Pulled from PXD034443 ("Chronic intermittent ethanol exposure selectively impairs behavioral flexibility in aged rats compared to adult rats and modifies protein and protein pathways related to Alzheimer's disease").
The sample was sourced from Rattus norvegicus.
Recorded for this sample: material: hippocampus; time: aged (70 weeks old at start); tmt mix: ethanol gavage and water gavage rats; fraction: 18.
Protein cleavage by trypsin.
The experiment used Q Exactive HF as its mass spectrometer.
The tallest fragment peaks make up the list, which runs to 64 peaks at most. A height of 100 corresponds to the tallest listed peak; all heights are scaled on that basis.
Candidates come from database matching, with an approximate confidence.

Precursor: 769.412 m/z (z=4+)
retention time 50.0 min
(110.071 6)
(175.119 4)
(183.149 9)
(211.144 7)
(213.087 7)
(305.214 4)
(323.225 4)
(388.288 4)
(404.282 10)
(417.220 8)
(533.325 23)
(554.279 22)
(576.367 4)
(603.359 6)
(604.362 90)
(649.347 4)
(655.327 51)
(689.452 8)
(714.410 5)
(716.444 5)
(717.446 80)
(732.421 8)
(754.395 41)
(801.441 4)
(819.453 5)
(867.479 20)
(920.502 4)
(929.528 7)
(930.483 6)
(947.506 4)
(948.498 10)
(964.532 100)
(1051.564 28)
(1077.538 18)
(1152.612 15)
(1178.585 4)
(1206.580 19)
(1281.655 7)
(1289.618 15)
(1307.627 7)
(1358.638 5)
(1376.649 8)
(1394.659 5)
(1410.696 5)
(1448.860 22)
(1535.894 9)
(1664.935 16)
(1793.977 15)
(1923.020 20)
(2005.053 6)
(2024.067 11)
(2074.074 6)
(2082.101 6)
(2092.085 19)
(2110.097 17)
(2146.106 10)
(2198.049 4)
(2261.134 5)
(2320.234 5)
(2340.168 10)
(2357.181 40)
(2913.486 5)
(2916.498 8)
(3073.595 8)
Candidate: (tmtpro)-VEAIPN(deam)SK(tmtpro)SEEETSPLVTHQNR (confident)
Elemental formula: C119[13C]14H218N32[15N]4O46
Calculated monoisotopic mass: 3073.6177 Da
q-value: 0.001
Protein match: Amino acid transporter (Slc1a4, A6JQ21)
Residues: 491-512
Species: Rattus norvegicus
Measured neutral mass: 3073.619 Da
Order not shown by the fragments: S7-K8, Q20-N21
Fragment annotation: 964.532 [y8]; 604.362 [b3]; 717.446 [b4]; 655.327 [y5]; 754.395 [y6]; 1051.564 [y9]; 533.325 [b2]; 554.279 [y4]; 1448.860 [b8]; 867.479 [y7]; 1923.020 [b12]; 1664.935 [b10]; 1793.977 [b11]; 1152.612 [y10]; 2024.067 [b13]; 948.498 [int(PN(deam)SK(tmtpro)SE)]; 2340.168 [y18-H2O]; 2146.106 [y16]; 404.282 [b1]; 1535.894 [b9]; 183.149 [int(IP-CO)]; 732.421 [int(PN(deam)SK(tmtpro))]; 417.220 [y3]; 689.452 [a4]; 211.144 [int(IP)]; 213.087 [int(PN(deam))]; 1281.655 [y11]; 929.528 [b6]; 110.071 [imm(H)]; 1410.696 [y12]; 819.453 [int(PN(deam)SK(tmtpro)S)]; 2261.134 [y17]; 305.214 [cleaved tag]; 576.367 [a3]; 947.506 [y8-NH3]; 175.119 [y1]